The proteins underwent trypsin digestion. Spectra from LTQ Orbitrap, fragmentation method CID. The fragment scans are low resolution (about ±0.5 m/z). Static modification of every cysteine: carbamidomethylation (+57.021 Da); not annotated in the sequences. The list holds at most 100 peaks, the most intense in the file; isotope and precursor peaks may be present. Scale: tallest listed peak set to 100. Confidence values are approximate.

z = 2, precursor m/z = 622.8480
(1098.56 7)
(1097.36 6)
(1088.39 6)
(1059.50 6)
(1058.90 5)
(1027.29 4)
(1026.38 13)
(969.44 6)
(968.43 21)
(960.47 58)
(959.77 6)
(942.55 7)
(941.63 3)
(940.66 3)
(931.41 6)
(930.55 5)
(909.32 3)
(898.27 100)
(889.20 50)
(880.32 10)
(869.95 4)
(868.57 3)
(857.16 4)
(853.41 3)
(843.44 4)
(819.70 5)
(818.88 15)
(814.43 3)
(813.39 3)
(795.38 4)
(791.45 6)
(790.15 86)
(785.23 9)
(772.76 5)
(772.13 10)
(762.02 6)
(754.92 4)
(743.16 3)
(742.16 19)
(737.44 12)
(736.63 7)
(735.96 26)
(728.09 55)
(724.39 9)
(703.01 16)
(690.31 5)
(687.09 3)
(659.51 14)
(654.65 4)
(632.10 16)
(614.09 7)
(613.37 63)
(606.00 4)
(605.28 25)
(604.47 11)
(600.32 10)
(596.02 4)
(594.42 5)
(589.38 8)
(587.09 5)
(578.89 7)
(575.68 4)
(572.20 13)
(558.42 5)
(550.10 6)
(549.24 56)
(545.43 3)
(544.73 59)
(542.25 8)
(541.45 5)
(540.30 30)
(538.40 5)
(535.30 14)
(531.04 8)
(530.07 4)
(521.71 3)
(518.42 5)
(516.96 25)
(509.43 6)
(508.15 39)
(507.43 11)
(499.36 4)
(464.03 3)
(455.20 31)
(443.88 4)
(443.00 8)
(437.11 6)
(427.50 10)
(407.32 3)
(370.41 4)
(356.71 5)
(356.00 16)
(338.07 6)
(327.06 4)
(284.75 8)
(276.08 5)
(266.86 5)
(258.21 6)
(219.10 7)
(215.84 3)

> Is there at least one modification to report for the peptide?
Modifications to report: none.

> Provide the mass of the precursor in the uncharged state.
A neutral mass of 1243.681 Da follows from (m/z − 1.00728) × 2.

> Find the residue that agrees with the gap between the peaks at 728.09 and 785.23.
The residue mass of glycine (G) is 57.02, which matches the gap of 57.14.

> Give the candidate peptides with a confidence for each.
1. GVKAVSADGLKAE (99%)

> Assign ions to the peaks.
338.07 b(4)-18, 356.00 b(4), 437.11 b(5)-18, 443.00 y(4)-17, 455.20 b(5), 516.96 y(5), 542.25 b(6), 544.73 y(11)^2, 549.24 b(12)^2, 632.10 y(6), 703.01 y(7), 728.09 b(8), 772.13 y(8)-18, 785.23 b(9), 790.15 y(8), 880.32 b(10)-18, 889.20 y(9), 898.27 b(10), 960.47 y(10), 1026.38 b(11), 1027.29 b(11)+i, 1088.39 y(11), 1097.36 b(12)

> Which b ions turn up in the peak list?
b4, b5, b6, b8, b9, b10, b11 and b12.

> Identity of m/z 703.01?
Identity of m/z 703.01: y(7) - the last 7 residues (ADGLKAE), charge 1+.

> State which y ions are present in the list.
y5, y6, y7, y8, y9, y10 and y11.